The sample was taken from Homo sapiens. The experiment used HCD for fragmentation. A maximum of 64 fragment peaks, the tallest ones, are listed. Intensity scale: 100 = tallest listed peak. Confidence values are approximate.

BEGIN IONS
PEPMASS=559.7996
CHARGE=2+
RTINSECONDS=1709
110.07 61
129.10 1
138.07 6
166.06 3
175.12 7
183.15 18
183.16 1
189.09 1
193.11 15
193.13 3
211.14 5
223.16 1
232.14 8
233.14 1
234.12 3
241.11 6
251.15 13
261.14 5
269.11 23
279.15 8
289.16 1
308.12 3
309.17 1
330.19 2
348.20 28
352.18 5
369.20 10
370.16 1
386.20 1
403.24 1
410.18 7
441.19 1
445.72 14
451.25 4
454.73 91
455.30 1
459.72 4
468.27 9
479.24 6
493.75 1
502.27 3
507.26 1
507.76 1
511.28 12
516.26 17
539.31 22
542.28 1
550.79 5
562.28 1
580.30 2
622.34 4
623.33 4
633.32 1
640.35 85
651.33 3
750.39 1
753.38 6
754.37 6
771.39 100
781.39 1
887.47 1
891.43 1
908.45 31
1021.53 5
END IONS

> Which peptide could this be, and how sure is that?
{"PLHMTAVHGR": "99%"}

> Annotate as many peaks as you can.
mz,ion
110.07,H immonium
175.12,y1
183.15,a2
193.13,b2-H2O
211.14,b2
223.16,internal LH-CO
232.14,y2
241.11,internal HM-CO
251.15,internal LH
269.11,internal HM
330.19,b3-H2O
348.20,b3
352.18,y3-NH3
369.20,y3
370.16,internal HMT
386.20,y7++
441.19,internal HMTA
445.72,y8-H2O++
451.25,a4
454.73,y8++
468.27,y4
479.24,b4
502.27,y9-H2O++
511.28,y9++
539.31,y5
550.79,precursor-H2O++
562.28,b5-H2O
580.30,b5
622.34,y6-H2O
623.33,y6-NH3
633.32,b6-H2O
640.35,y6
651.33,b6
750.39,b7
753.38,y7-H2O
754.37,y7-NH3
771.39,y7
891.43,y8-NH3
908.45,y8
1021.53,y9

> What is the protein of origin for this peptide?
Serine/threonine-protein phosphatase 6 regulatory ankyrin repeat subunit B (ANKRD44, Q8N8A2), residues 309 to 318.

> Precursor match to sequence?
Against the calculated m/z of 559.7980, the error is +2.8 ppm.